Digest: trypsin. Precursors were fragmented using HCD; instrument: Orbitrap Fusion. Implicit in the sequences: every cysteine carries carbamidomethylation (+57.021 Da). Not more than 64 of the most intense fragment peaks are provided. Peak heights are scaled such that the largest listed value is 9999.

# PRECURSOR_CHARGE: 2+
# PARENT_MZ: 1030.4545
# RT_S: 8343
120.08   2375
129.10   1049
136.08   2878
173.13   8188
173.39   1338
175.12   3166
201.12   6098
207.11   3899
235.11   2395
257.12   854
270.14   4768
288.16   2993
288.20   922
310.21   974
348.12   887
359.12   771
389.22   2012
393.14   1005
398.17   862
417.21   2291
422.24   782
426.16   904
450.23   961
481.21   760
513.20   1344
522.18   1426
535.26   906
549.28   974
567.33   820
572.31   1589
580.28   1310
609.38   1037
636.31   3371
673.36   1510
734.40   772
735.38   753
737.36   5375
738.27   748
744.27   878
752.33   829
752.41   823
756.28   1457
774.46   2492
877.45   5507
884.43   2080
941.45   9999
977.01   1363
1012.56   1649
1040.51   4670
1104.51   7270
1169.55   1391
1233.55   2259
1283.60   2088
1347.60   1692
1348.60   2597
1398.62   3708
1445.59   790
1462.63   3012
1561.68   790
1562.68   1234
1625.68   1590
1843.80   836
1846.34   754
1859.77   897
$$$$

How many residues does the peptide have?
Peptide length = 17 residues.

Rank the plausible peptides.
TVSFYDNEYGFTSNM(+15.99)IR
Posterior probability: 0.99

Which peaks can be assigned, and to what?
y8 941.45; a2 173.13; y9 1104.51; b2 201.12; y8-CH4SO 877.45; y6 737.36; b3-H2O 270.14; y9-CH4SO 1040.51; internal-SF-CO 207.11; y12-CH4SO 1398.62; y5 636.31; y1 175.12; y12 1462.63; b3 288.16; immonium Y 136.08; y11 13C 1348.60; internal-SF 235.11; immonium F 120.08; b4-H2O 417.21; y10 1233.55; y11-CH4SO 1283.60; y7 884.43; y11 1347.60; b14 1625.68; y5-CH4SO 572.31; y6-CH4SO 673.36; internal-YDNE 522.18; y10-CH4SO 1169.55; internal-SFYD 513.20; b5-H2O 580.28; y13-CH4SO 13C 1562.68; internal-YDN 393.14; y4 549.28; y2 288.20; internal-FYD 426.16; internal-SFY 398.17; y12-NH3 1445.59; y13-CH4SO 1561.68; internal-DNE 359.12

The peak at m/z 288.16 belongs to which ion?
The annotation at m/z 288.16 is b3, which stands for the first 3 residues (TVS), charge 1+.

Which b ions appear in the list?
b2, b3 and b14.